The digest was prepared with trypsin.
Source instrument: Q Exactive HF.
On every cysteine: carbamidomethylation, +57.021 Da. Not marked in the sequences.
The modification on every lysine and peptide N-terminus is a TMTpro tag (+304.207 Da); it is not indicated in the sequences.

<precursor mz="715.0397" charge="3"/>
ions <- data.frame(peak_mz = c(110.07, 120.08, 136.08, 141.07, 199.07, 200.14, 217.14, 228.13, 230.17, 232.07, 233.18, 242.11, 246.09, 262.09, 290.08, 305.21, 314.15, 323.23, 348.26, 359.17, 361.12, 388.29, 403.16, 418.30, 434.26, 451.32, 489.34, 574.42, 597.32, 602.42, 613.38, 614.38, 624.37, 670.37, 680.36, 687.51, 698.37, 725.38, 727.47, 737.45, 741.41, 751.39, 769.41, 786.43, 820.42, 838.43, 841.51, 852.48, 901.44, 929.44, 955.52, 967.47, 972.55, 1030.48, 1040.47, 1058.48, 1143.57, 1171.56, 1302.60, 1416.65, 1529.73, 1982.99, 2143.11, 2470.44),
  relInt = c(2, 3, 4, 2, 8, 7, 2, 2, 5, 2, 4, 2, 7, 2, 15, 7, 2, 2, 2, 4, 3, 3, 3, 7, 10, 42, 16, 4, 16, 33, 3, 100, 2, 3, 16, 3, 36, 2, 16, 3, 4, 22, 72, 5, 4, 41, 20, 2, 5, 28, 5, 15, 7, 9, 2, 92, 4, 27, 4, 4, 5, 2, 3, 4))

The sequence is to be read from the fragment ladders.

The precursor's neutral mass is 2142.097 Da, given m/z 715.0397 and charge 3+.

y ladder, read from the C-terminal end, beginning with water plus a proton (19.018):
y1 451.32: +432.30 = K(+304.21)
y2 614.38: +163.06 = Y
y3 727.47: +113.09 = L/I
y4 841.51: +114.04 = N
y5 972.55: +131.04 = M
Difference between MH+ and the last y ion: 1170.55 = a gap, left open

b series | from N-terminus | start H+ (1.007):
b1 434.26: +433.25 = E with the terminal +304.21
b2 597.32: +163.06 = Y
b3 698.37: +101.05 = T
b4 769.41: +71.04 = A
b5 929.44: +160.03 = C(+57.02)
b6 1058.48: +129.04 = E
b7 1171.56: +113.08 = L/I
b8 1302.60: +131.04 = M
b9 1416.65: +114.05 = N
b10 1529.73: +113.08 = L/I
What is left from the last b ion to MH+ less water: 595.36 = possibly K(+304.21) + Y

The peptide in the match is EYTACELMNIYK, at 2142.099 Da by calculation. Note that the steps do not separate L from I.

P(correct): 0.99
Annotation: 136.08 [Y immonium]; 200.14 [NI-CO internal]; 228.13 [NI internal]; 232.07 [AC internal]; 246.09 [MN internal]; 262.09 [CE-CO internal]; 290.08 [CE internal]; 305.21 [tag ion]; 359.17 [LMN internal]; 361.12 [ACE internal]; 403.16 [CEL internal]; 434.26 [b1]; 451.32 [y1]; 597.32 [b2]; 614.38 [y2]; 670.37 [a3]; 680.36 [b3-H2O]; 698.37 [b3]; 727.47 [y3]; 741.41 [a4]; 751.39 [b4-H2O]; 769.41 [b4]; 841.51 [y4]; 901.44 [a5]; 929.44 [b5]; 955.52 [y5-NH3]; 972.55 [y5]; 1030.48 [a6]; 1040.47 [b6-H2O]; 1058.48 [b6]; 1143.57 [a7]; 1171.56 [b7]; 1302.60 [b8]; 1416.65 [b9]; 1529.73 [b10]; 2143.11 [parent]